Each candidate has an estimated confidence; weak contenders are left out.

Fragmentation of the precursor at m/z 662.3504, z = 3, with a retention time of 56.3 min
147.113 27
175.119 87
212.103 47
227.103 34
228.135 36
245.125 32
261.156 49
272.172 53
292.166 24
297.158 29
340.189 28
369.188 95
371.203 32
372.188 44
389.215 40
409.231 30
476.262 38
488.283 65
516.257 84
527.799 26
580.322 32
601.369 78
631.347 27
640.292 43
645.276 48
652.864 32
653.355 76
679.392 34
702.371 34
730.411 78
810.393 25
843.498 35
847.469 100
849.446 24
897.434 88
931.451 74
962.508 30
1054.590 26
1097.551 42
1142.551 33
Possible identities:
  KYPELANDPNLELVQNK, secure
Mods: none
Elemental formula: C88H141N23O29
Monoisotopic mass: 1984.0266 Da
Error: +1.4 ppm
Intensity explained: 39%
Measured neutral mass: 1984.029 Da
Marked peaks:
147.113 27 y1
175.119 87 ?
212.103 47 ?
227.103 34 ?
228.135 36 ?
245.125 32 ?
261.156 49 y2
272.172 53 ?
292.166 24 b2
297.158 29 ?
340.189 28 PEL internal
369.188 95 ?
371.203 32 b3-H2O
372.188 44 b3-NH3
389.215 40 b3
409.231 30 ?
476.262 38 ?
488.283 65 y4
516.257 84 ?
527.799 26 y9++
580.322 32 ?
601.369 78 y5
631.347 27 b5
640.292 43 PELAND internal
645.276 48 ?
652.864 32 ?
653.355 76 ?
679.392 34 ?
702.371 34 ?
730.411 78 y6
810.393 25 ?
843.498 35 y7
847.469 100 ?
849.446 24 ?
897.434 88 ?
931.451 74 b8
962.508 30 ?
1054.590 26 y9
1097.551 42 ?
1142.551 33 b10

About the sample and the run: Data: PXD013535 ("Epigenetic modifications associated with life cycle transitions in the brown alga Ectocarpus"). The sample was prepared from Ectocarpus siliculosus. Experimental condition: strain: Ec32; material: histones from isolated nuclei; extract: acid-extracted histones, SDS-PAGE gel band, protease digest. The peptides come from proteins digested with trypsin. The instrument was Q Exactive HF-X, and the fragmentation method was HCD.